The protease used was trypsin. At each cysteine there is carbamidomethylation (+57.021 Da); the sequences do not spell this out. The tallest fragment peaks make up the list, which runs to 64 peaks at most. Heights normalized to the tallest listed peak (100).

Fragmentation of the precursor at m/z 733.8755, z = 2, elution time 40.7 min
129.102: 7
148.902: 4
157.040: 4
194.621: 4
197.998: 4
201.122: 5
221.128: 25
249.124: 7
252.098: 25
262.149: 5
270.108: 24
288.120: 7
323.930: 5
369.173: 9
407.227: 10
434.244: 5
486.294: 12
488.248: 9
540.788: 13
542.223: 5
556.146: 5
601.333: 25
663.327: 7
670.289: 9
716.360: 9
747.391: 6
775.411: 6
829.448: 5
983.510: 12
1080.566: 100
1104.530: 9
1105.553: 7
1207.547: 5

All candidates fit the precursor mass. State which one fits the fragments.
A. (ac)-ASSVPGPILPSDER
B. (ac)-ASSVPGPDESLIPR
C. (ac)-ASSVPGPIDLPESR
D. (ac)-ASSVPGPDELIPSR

C, sequence (ac)-ASSVPGPIDLPESR. Matched b and y ions: 6 for A, 5 for B, 9 for C and 6 for D.

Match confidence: firm, 99%
Matched peaks:
y2	262.149
y4	488.248
y5	601.333
y6	716.360
y7	829.448
y9	983.510
y10	1080.566
y10++	540.788
b3	288.120
b3-H2O	270.108
b4-H2O	369.173